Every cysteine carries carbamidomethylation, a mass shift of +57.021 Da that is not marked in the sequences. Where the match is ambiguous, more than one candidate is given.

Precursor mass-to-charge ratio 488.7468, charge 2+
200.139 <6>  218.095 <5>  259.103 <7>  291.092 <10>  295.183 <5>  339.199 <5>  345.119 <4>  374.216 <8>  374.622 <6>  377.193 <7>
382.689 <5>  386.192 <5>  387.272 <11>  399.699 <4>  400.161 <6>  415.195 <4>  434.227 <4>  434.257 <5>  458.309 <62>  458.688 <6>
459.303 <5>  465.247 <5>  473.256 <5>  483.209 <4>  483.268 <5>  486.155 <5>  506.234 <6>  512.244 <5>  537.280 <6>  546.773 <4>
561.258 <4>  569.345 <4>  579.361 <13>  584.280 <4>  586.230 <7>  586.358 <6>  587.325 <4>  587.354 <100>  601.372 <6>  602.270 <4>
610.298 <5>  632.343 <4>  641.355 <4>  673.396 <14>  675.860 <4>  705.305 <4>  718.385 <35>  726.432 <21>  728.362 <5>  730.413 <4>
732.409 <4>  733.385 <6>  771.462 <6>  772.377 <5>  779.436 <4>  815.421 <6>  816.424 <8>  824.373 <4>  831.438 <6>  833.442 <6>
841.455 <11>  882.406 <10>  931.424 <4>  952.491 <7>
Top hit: GSNMEALVR
ID confidence: 99%
Other possibilities: -
Modifications: none; Elemental formula: C39H69N13O14S; Monoisotopic mass: 975.4808 Da; Matched intensity: 40%; Cleavages seen: 4 of 8; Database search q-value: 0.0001; Source protein: Phosphoribosylglycinamide formyltransferase (purN, A0A0H3C8S7); Position in protein: 15-23; Measured neutral mass: 975.479 Da; Residues whose order the peaks leave open: G1-N3, L7-R9
Peak annotations:
y3: 387.272
y4: 458.309
y5: 587.354
y6: 718.385
b3: 259.103
y5-H2O: 569.345
y7-NH3: 815.421

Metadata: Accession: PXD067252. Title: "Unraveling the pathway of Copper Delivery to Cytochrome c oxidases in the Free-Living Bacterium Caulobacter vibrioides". Species of origin: Caulobacter vibrioides NA1000. Sample details: strain: NA1000; material: whole cells. The protease used was trypsin. The peptides were measured on timsTOF Pro.